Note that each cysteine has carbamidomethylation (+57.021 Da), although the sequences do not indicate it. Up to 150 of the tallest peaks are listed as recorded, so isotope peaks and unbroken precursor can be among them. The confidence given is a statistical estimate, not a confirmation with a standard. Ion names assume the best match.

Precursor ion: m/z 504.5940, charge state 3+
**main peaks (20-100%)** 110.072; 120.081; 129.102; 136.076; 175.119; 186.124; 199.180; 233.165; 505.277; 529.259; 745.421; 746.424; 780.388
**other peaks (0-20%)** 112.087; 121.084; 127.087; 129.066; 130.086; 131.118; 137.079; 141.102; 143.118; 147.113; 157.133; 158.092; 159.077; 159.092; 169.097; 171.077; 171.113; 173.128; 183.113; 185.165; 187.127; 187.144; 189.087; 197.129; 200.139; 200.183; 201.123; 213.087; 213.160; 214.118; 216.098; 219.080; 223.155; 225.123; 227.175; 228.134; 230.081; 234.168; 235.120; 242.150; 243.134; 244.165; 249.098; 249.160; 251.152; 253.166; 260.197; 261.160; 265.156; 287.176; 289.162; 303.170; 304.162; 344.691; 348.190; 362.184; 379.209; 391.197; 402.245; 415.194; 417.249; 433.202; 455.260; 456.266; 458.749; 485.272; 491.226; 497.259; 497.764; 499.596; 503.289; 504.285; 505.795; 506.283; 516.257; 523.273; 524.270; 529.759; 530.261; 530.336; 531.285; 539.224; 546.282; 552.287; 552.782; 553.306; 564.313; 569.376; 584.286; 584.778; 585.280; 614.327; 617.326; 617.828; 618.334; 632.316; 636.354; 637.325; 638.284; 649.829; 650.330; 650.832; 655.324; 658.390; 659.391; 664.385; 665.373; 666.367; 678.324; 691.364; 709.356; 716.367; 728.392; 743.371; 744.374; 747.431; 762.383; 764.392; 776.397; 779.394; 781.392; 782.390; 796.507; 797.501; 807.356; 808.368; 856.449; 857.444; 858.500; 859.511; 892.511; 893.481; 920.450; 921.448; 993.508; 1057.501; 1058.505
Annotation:
175.12: y1
289.16: y2
402.25: y3
531.29: y4
678.32: y5
807.36: y6
920.45: y7
1057.50: y8
529.26: y8^2
649.83: y10^2
214.12: b2
455.26: b4
158.09: y1-NH3
614.33: y5-CH4SO
743.37: y6-CH4SO
856.45: y7-CH4SO
993.51: y8-CH4SO
497.26: y8-CH4SO^2
584.29: y9-H2O^2
584.78: y9-NH3^2
617.83: y10-CH4SO^2
344.69: b6-NH3^2
186.12: a2
379.21: internal-IQH
110.07: immonium H
112.09: immonium R-NH3
187.13: a2 M+1
456.27: b4 M+1
497.76: y8-CH4SO^2 M+1
529.76: y8^2 M+1
530.26: y8^2 M+2
585.28: y9-NH3^2 M+1
618.33: y10-CH4SO^2 M+1
650.33: y10^2 M+1
650.83: y10^2 M+2
744.37: y6-CH4SO M+1
921.45: y7 M+1
1058.51: y8 M+1
Top hit: NVIQHLEM(ox)ELNR
How sure: firm
Also possible: none
Chemical formula: C63H106N20O21S
Calculated mass: 1510.7562 Da
Precursor error: +2.6 ppm
Matched intensity: 25%
Bond coverage: 9 of 11
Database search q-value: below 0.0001
Protein: Kinesin heavy chain isoform 5C (KIF5C, O60282)
Order not fixed by the main ion series: N1-V2, I3-Q4

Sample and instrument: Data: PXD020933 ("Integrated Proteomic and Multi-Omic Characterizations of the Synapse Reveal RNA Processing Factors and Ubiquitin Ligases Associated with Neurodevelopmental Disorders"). Organisms in this study: Homo sapiens and Mus musculus. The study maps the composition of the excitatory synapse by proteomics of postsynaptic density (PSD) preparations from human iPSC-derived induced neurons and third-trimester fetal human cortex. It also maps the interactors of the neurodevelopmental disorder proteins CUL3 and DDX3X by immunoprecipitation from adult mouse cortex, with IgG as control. Conditions of this sample: strain: hiPSC-derived induced neurons; material: induced neurons; time: 3 weeks; extract: postsynaptic density fraction. Proteolysis was carried out with trypsin. For these measurements the instrument was Q Exactive and fragmentation was done by HCD.